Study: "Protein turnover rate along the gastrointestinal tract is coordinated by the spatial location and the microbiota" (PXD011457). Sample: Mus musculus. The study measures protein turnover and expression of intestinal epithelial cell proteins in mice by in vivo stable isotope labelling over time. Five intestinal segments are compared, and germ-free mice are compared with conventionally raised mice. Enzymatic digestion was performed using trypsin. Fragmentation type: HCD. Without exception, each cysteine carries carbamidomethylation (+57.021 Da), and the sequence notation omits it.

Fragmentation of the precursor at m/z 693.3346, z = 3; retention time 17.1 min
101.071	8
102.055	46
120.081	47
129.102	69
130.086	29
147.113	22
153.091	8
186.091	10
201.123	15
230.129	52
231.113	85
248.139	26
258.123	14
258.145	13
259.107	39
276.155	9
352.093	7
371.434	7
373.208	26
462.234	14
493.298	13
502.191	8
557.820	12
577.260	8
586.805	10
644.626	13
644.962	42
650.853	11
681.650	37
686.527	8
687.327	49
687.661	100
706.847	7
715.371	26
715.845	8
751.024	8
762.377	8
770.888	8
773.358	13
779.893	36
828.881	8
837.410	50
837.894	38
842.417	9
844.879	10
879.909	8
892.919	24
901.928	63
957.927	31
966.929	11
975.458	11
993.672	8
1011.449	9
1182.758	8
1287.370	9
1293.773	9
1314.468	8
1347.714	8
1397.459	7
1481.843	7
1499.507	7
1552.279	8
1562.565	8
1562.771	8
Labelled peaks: 147.113 = y1 +K; 276.155 = y2 +E; 373.208 = y3 +P; 493.298 = y8²⁺; 557.820 = y9²⁺ +E; 650.853 = y11²⁺ +GE; 715.371 = y12²⁺ +E; 779.893 = y13²⁺ +E; 837.410 = y14²⁺ +D; 975.458 = y16²⁺ +FE; 901.928 = b15²⁺; 129.102 = y1-H2O; 130.086 = y1-NH3; 258.145 = y2-H2O; 770.888 = y13-H2O²⁺; 258.123 = b2-H2O; 259.107 = b2-NH3; 502.191 = b4-H2O; 844.879 = b14-NH3²⁺; 892.919 = b15-H2O²⁺; 957.927 = b16-NH3²⁺; 101.071 = a1; 248.139 = a2; 687.327 = p-H2O³⁺; 687.661 = p-NH3³⁺; 102.055 = imm. E; 120.081 = imm. F
Possible peptides:
1. QFEDEEGEERTRAKPEK, 99%
PTMs: none; Formula: C86H136N26O34; Calculated mass: 2076.9712 Da; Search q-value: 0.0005; Protein: Apoptotic chromatin condensation inducer in the nucleus (Acin1, Q9JIX8); Location: 305-321; Neutral mass: 2076.982 Da; Order not shown by the fragments: F2-E3, G7-E8, R10-K14